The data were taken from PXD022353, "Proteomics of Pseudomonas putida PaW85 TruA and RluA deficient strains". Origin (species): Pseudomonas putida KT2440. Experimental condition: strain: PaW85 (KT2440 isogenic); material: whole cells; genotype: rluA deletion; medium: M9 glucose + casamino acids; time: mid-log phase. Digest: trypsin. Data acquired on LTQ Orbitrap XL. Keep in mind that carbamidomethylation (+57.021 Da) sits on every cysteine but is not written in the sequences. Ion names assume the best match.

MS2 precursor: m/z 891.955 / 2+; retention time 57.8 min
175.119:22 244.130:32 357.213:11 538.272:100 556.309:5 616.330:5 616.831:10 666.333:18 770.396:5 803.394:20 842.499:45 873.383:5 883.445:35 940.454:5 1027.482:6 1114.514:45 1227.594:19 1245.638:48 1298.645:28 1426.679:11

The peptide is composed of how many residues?
Its length is 16 residues.

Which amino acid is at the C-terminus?
It is arginine (R).

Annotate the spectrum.
175.119 = y1; 538.272 = y4; 666.333 = y5; 803.394 = y6; 940.454 = y7; 1027.482 = y8; 1114.514 = y9; 1227.594 = y10; 1298.645 = y11; 1426.679 = y12; 770.396 = y13²⁺; 244.130 = b3; 357.213 = b4; 556.309 = b6; 1245.638 = b12; 883.445 = prec-NH3²⁺

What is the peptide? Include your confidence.
SGVIQAISSHHQPHER
Probability: 0.99
Other contenders: none

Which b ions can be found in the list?
b3, b4, b6 and b12.

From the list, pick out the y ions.
y1, y4, y5, y6, y7, y8, y9, y10, y11, y12 and y13.

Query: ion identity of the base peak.
Assignment for m/z 538.272: y4, i.e. the last 4 residues (PHER), charge 1+.